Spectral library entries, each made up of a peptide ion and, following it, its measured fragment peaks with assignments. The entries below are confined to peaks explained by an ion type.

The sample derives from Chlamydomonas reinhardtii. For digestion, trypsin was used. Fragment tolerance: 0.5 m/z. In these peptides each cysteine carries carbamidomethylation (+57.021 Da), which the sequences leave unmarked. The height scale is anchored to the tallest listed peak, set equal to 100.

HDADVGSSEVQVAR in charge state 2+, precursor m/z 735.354
932.53, 100% (y9)
1217.69, 57% (y12)
1031.64, 53% (y10)
726.25, 53% (p-H2O 2+)
538.25, 43% (b5)
933.52, 38% (y9 13C)
1146.62, 34% (y11)
439.20, 29% (b4)
1218.71, 29% (y12 13C)
253.04, 21% (b2)
1032.65, 20% (y10 13C)
1332.73, 20% (y13)
701.41, 17% (y6)
875.59, 15% (y8)
510.25, 13% (a5)
572.41, 11% (y5)
1333.76, 11% (y13 13C)
1147.61, 11% (y11 13C)
876.49, 10% (y8 13C)
997.40, 9% (b10)
595.32, 9% (b6)
306.12, 9% (b3-H2O)
324.07, 9% (b3)
Estimated confidence: 99%

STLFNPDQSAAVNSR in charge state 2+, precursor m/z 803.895
1044.57, 100% (y10)
1045.51, 37% (y10 13C)
1158.61, 35% (y11)
546.37, 23% (y5)
376.21, 19% (y3)
653.53, 15% (y12 2+)
710.00, 15% (y13 2+)
704.37, 14% (y7)
475.22, 13% (y4)
1159.64, 13% (y11 13C)
563.22, 13% (b5)
617.32, 10% (y6)
903.45, 6% (b8)
947.57, 6% (y9)
545.28, 5% (b5-H2O)
449.20, 5% (b4)
1305.70, 5% (y12)
284.13, 5% (b3-H2O)
990.60, 5% (b9)
547.29, 4% (y5 13C)
1306.79, 4% (y12 13C)
1115.52, 4% (b11-NH3)
302.13, 4% (b3)
377.19, 3% (y3 13C)
705.32, 3% (y7 13C)
Estimated confidence: 99%